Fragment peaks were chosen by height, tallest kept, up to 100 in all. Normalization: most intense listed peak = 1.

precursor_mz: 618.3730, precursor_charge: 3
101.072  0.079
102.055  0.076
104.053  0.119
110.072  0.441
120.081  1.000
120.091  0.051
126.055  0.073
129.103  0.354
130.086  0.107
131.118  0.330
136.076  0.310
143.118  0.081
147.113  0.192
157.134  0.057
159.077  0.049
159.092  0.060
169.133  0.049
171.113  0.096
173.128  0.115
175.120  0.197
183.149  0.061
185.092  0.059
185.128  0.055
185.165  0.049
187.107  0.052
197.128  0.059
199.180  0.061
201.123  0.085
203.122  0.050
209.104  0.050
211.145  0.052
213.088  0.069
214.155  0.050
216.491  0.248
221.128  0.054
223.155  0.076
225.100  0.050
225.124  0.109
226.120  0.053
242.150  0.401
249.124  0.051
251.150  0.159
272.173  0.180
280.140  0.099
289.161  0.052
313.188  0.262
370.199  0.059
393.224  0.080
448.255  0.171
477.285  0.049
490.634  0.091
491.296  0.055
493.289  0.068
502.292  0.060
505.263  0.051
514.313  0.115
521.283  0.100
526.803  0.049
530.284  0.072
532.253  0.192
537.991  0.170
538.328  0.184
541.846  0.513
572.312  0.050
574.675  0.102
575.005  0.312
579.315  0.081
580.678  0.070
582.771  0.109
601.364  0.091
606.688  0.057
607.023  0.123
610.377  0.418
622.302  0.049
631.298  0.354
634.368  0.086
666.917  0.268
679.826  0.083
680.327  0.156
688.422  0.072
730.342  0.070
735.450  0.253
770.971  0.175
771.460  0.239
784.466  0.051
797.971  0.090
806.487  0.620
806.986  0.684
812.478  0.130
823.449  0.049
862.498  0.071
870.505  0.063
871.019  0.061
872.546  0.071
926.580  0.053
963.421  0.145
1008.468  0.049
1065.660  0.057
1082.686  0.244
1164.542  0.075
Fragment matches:
y1 +R 175.120
y2 +P 272.173
y5 +FIR 688.422
y7 +AI 872.546
y9 +PI 1082.686
y9^2 541.846
y10^2 +H 610.377
y11^2 +L 666.917
y12^2 +H 735.450
y13^2 +A 770.971
y13^3 514.313
y14^2 +A 806.487
y14^3 537.991
y15^2 +Q 870.505
y15^3 580.678
b2 +LQ 242.150
b3 +A 313.188
b5 +AH 521.283
b6 +L 634.368
b10^2 526.803
y9-NH3 1065.660
y14-NH3^2 797.971
b2-NH3 225.124
a2 214.155
a5 493.289
int(IA-CO) 157.134
int(PI-CO) 183.149
int(IA) 185.128
int(AH) 209.104
int(PI) 211.145
int(HL-CO) 223.155
int(HL) 251.150
int(AAH) 280.140
int(AAHL) 393.224
Q immonium 101.072
H immonium 110.072
F immonium 120.081
y14^3 M+1 538.328
y14^2 M+1 806.986
Interpretation: LQAAHLHPIAIFIRPR
Match confidence: near certain
Precursor error: +1.3 ppm
Share of listed intensity explained: 55%
Bonds covered: 12 of 15
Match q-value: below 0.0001
Protein: Disks large homolog 4 (DLG4, P78352)
Location: 638-653
Protein's organism: Homo sapiens
Precursor neutral mass: 1852.097 Da
Order not fixed by the main ion series: P8-I9, F12-R14

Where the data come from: Sample from Homo sapiens. Recorded for this sample: material: brain tissue; clinical group: idiopathic Parkinson's disease. Proteins were subjected to digestion with trypsin. Instrument = Q Exactive HF; fragmentation = HCD.